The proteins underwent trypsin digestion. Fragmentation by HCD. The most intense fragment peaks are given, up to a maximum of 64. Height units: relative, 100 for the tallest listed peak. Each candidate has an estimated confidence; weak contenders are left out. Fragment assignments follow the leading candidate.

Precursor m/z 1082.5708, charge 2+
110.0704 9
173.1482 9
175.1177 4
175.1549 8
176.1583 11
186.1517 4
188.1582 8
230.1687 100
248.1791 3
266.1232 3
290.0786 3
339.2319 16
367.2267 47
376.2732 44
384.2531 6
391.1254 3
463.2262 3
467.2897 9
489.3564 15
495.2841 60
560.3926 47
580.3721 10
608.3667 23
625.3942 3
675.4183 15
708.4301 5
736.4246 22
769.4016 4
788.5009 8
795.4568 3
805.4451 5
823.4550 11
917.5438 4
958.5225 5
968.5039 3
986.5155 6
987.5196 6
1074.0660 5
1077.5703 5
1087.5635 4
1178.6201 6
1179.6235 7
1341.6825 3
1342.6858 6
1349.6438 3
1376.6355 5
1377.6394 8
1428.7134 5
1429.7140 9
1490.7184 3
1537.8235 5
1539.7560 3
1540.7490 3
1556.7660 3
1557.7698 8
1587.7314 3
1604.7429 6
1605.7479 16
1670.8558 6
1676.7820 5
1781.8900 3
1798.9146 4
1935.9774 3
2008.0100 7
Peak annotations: 376.2732 y1, 489.3564 y2, 560.3926 y3, 675.4183 y4, 788.5009 y5, 917.5438 y6, 1077.5703 y7, 1178.6201 y8, 1341.6825 y9, 1428.7134 y10, 1556.7660 y11, 367.2267 b1, 495.2841 b2, 608.3667 b3, 736.4246 b4, 823.4550 b5, 986.5155 b6, 1087.5635 b7, 1376.6355 b9, 1604.7429 b11, 1539.7560 y11-NH3, 805.4451 b5-H2O, 968.5039 b6-H2O, 1587.7314 b11-NH3, 339.2319 a1, 467.2897 a2, 580.3721 a3, 708.4301 a4, 795.4568 a5, 958.5225 a6, 290.0786 int(C(cam)E), 391.1254 int(TC(cam)E), 110.0704 immonium H, 230.1687 whole tag, 987.5196 b6 13C, 1179.6235 y8 13C, 1377.6394 b9 13C, 1429.7140 y10 13C, 1540.7490 y11-NH3 13C
Sequence: (tmt)-HQIQSYTC(cam)EIDALK(tmt) - confident, 99%
Theoretical neutral mass: 2163.1400 Da | Error: -6.0 ppm | Measured neutral mass: 2163.127 Da | Residues whose order the peaks leave open: none